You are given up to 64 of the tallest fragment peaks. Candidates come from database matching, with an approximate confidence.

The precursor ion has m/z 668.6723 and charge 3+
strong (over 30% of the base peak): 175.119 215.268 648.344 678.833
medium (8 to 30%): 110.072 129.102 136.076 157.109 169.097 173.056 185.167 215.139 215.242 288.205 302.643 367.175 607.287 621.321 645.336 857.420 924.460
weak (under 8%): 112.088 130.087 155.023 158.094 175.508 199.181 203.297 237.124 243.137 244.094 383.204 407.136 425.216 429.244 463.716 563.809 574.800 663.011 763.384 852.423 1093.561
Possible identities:
1. RPEYVPDRIDDPNYVR (99%)
Mods: none
Formula: C88H134N26O28
Calculated mass: 2002.9861 Da
Share of listed intensity explained: 50%
Protein match: 2-isopropylmalate synthase (LOC100832390, I1IUJ8)
Residues: 75-90
Measured neutral mass: 2002.995 Da
Peak annotations: 175.119 y1; 648.344 y5; 763.384 y6; 924.460 y15 2+; 383.204 b3; 645.336 b5; 857.420 b7; 563.809 b9 2+; 621.321 b10 2+; 678.833 b11 2+; 157.109 y1-H2O; 158.094 y1-NH3; 112.088 imm. R-NH3; 136.076 imm. Y

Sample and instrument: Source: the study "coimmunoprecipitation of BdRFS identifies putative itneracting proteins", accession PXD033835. The sample is from Brachypodium distachyon. Sample details: material: leaf; health: healthy; extract: co-immunoprecipitation eluate, in-gel trypsin digest. Protein digestion was performed with trypsin. Acquisition details: instrument Q Exactive HF, fragmentation HCD.